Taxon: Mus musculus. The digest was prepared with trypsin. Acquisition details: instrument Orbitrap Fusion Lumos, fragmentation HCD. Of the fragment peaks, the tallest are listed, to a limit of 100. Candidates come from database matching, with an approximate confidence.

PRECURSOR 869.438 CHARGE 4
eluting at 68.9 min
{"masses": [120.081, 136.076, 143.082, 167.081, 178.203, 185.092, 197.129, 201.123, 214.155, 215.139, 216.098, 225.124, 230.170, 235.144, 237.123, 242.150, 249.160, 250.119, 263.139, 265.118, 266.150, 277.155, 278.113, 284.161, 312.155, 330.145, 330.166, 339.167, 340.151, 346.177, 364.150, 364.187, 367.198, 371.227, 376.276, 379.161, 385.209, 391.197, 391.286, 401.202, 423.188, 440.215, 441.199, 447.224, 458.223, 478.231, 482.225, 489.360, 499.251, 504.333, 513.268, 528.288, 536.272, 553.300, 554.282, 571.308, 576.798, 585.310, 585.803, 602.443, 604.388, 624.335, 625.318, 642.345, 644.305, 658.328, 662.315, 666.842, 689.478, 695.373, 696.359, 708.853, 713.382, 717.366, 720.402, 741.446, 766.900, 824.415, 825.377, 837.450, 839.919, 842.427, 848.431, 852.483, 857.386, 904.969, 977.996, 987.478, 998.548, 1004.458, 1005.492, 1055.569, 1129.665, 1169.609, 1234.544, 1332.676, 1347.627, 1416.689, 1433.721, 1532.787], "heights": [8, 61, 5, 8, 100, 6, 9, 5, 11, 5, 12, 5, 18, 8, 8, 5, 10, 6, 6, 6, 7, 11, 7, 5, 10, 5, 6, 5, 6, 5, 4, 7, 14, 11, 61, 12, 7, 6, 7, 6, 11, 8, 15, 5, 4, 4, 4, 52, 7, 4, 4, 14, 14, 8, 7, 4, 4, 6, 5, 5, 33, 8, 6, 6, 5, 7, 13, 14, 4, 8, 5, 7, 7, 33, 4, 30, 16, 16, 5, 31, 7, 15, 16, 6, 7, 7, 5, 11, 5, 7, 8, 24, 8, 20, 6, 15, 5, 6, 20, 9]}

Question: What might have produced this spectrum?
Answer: QIDTLAAEYPSVTNYLYVTYNGQEHDIK[TMT6plex] (99%)

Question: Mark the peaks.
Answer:
immonium Y	136.08
y1	376.28
y2	489.36
y10++	717.37
y3	604.39
y4	741.45
y7	1055.57
y8	1169.61
y10	1433.72
tag ion	230.17
b8-H2O	824.42
y12++	848.43
y11++	766.90
y9	1332.68
b8	842.43
b4-NH3	441.20
y9++	666.84
y7++	528.29
int. PSVTNY	662.32
int. TNY	379.16
int. TN	216.10
a2	214.16
int. YL	277.16
y4++	371.23
b9-H2O	987.48
int. YL-CO	249.16
int. IDT-H2O	312.16
int. TL-H2O	197.13
y11	1532.79
b6-H2O	624.34
b4-H2O	440.22
int. TY-CO	237.12
b9	1005.49
int. PS-H2O	167.08
b7-H2O	695.37
b5-H2O	553.30
int. YV-CO	235.14
y12-NH3++	839.92
int. NY	278.11
int. LAAE	385.21
y13++	904.97
y10-NH3++	708.85
b5-NH3	554.28
int. PSVTN	499.25
int. YVT	364.19
int. PSV-H2O	266.15
b7	713.38
y9-NH3++	658.33
y5-H2O	852.48
int. PS	185.09
int. YV	263.14
int. IDT	330.17
int. NY-CO	250.12
int. NYL	391.20
y10-NH3	1416.69
b6-NH3	625.32
b3-NH3	340.15
int. DTLA	401.20
b6	642.35
int. TY	265.12
y8++	585.31
b7-NH3	696.36
int. TL	215.14
int. PSV	284.16
y14-NH3++	978.00
b2	242.15
b2-NH3	225.12
int. VT	201.12
int. YPSV	447.22
y6	998.55
int. YVT-H2O	346.18
b3-H2O	339.17
int. AA	143.08
b5	571.31
y8-NH3++	576.80
int. AEY	364.15
b4	458.22
int. VTNY	478.23